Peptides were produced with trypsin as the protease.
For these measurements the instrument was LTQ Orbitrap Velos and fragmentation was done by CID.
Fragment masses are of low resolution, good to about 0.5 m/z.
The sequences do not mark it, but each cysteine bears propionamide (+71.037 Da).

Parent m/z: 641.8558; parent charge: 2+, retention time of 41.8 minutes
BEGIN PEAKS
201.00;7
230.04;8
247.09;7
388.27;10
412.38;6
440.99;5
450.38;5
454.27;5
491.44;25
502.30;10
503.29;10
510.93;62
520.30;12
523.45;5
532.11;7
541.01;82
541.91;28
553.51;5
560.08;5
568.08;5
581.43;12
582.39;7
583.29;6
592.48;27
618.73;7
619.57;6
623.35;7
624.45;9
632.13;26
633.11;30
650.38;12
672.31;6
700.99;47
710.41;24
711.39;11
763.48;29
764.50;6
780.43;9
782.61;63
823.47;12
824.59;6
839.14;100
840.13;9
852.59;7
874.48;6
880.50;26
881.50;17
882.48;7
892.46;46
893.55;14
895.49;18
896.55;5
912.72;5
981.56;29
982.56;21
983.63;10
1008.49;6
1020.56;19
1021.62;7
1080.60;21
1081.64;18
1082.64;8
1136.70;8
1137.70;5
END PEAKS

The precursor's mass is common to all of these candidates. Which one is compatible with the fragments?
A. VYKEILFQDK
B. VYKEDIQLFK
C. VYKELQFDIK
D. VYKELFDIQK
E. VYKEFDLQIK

Option D. How many b and y ions match? 11 for A, 7 for B, 10 for C, 14 for D and 10 for E.

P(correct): 99%
Explained peaks:
- 510.93: y8^2
- 892.46: y7
- 633.11: prec-18^2
- 763.48: y6
- 592.48: y9^2
- 1020.56: y8
- 895.49: b7
- 893.55: y7 13C
- 650.38: y5
- 520.30: b4
- 502.30: b4-18
- 503.29: y4 or b4-17
- 388.27: y3
- 780.43: b6
- 1136.70: b9
- 1021.62: y8 13C
- 764.50: y6 13C
- 1008.49: b8
- 874.48: y7-18
- 896.55: b7 13C
- 1137.70: b9 13C